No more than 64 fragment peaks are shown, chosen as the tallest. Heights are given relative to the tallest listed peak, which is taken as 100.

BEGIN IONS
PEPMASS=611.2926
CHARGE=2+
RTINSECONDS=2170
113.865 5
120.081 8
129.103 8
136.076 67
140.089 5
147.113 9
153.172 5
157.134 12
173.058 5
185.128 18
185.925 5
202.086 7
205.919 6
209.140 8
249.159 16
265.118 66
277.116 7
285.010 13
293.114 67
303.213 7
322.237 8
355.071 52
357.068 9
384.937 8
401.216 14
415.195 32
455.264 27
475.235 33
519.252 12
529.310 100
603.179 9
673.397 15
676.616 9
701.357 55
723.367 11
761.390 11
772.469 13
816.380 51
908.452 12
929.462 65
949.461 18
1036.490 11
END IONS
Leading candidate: YELDGDPERK
Confidence: 99%
PTMs: none | Theoretical neutral mass: 1220.5673 Da | Precursor mass error: +2.7 ppm | Intensity explained: 54% | Protein's organism: Homo sapiens | Neutral mass: 1220.571 Da | Residues whose order the peaks leave open: Y1-E2, G5-D6, P7-E8
Annotation: y1-H2O at 129.103, imm. Y at 136.076, y1 at 147.113, a2 at 265.118, b2 at 293.114, y2 at 303.213, y4 at 529.310, y6 at 701.357, y7 at 816.380, y8 at 929.462

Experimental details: The sample was prepared from Homo sapiens. Fragmentation mode: HCD.